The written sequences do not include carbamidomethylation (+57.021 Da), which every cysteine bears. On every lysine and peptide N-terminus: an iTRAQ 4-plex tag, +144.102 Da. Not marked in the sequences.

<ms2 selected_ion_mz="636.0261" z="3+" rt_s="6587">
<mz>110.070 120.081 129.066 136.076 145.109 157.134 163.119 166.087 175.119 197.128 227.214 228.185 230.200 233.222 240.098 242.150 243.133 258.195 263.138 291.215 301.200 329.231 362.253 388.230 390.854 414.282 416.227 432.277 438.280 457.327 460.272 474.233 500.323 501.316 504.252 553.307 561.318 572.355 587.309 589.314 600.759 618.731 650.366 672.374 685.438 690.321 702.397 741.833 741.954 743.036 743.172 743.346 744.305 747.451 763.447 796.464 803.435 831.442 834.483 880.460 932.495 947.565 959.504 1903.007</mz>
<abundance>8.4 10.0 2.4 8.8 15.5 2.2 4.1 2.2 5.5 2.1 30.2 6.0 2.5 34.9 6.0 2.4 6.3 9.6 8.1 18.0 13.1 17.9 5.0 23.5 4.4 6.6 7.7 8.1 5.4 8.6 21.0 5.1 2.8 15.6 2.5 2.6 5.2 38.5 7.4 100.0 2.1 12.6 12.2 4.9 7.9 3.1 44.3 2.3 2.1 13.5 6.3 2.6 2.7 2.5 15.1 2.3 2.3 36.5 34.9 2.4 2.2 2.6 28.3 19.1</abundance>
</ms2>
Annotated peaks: 589.314: b4; 702.397: b5; 572.355: int. ALKD; 831.442: b6; 834.483: y6; 959.504: b7; 388.230: int. KD; 460.272: b3; 329.231: b2; 501.316: int. LKD; 145.109: intact tag; 763.447: y5; 650.366: y4; 120.081: F immonium; 258.195: b1; 457.327: int. ALK; 432.277: a3; 263.138: y2; 243.133: int. EL; 561.318: a4; 947.565: y7; 230.200: a1; 242.150: int. QI; 166.087: y1
Matches:
1) LAMELEQIALKDPF - confident
Calculated mass: 1905.0525 Da
Matched intensity: 62%
Bonds covered: 12 of 13
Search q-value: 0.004
Observed mass: 1905.056 Da

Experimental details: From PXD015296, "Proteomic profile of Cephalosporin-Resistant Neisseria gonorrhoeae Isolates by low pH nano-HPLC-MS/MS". Derived from Neisseria gonorrhoeae. Conditions of this sample: material: cells; medium: GC agar; time: 20 h growth; extract: whole-cell lysate, tryptic peptides; itraq channels: reference strain ATCC 49226 (114) and three cephalosporin-resistant clinical isolates (115, 116, 117). Proteolysis was carried out with trypsin. MS used: Q Exactive.